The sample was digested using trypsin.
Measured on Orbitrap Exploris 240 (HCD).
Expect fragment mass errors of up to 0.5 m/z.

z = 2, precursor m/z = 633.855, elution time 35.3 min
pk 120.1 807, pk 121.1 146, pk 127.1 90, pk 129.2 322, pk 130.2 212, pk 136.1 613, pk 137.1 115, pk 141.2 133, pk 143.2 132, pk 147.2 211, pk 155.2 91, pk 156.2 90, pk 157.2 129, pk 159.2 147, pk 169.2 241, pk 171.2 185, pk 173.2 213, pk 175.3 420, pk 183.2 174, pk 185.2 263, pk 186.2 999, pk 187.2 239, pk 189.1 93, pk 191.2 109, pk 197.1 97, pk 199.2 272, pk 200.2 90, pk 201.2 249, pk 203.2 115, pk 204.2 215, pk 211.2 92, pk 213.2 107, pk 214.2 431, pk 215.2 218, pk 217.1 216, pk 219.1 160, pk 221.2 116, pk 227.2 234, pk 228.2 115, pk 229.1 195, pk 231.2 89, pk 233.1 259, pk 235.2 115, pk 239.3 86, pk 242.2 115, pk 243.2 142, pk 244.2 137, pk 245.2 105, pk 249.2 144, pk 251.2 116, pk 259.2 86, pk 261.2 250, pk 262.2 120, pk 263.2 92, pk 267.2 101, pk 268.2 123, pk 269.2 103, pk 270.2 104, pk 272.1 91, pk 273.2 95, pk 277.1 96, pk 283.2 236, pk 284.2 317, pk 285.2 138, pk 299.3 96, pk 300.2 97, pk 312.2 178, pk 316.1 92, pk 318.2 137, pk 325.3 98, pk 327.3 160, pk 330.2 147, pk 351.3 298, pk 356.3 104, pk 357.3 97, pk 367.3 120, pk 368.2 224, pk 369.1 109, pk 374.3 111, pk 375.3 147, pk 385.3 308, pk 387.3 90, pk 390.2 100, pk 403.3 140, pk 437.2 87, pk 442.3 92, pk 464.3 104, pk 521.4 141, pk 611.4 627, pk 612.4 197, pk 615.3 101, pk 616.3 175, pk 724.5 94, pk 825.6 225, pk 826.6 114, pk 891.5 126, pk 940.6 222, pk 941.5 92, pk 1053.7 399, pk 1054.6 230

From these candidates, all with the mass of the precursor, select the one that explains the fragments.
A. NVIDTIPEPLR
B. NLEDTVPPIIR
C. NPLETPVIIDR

Option A.

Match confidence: 0.99
Annotation:
157.2: y1-18
175.3: y1
186.2: a2
197.1: b2-17
214.2: b2
270.2: y2-18
299.3: a3
327.3: b3
367.3: y3-18
368.2: y3-17
385.3: y3
442.3: b4
611.4: y5
612.4: y5 isotope
724.5: y6
825.6: y7
826.6: y7 isotope
940.6: y8
941.5: y8 isotope
1053.7: y9
1054.6: y9 isotope